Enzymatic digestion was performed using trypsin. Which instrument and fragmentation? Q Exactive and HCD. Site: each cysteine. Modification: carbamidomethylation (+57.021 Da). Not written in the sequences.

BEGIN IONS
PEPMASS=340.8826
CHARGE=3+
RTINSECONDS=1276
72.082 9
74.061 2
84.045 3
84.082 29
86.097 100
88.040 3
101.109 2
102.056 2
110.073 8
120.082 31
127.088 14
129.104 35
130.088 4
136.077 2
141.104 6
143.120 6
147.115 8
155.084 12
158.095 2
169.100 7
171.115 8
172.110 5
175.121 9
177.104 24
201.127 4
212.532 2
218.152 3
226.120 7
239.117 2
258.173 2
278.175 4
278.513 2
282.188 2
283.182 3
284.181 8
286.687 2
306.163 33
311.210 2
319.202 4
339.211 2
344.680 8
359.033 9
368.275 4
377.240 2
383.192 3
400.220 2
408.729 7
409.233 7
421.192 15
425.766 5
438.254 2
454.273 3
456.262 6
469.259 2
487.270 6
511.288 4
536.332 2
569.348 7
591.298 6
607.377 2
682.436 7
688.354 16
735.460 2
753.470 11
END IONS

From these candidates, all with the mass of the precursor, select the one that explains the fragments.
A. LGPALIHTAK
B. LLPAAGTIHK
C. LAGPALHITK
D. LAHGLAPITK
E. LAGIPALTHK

LGPALIHTAK, listed as A. Matched fragment ions of the b and y series: 12 for A, 3 for B, 4 for C, 3 for D and 4 for E.

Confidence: near certain
Marked peaks:
- y1²⁺, 74.061
- imm. K-NH3, 84.082
- imm. L/I, 86.097
- imm. K, 101.109
- imm. H, 110.073
- y1-H2O, 129.104
- y1-NH3, 130.088
- a2, 143.120
- y1, 147.115
- b2, 171.115
- y2-NH3, 201.127
- y2, 218.152
- int. GPA, 226.120
- y8³⁺, 284.181
- y3, 319.202
- y7²⁺, 377.240
- y8²⁺, 425.766
- y4-H2O, 438.254
- y9²⁺, 454.273
- y4, 456.262
- y5, 569.348
- y6, 682.436
- y7-H2O, 735.460
- y7, 753.470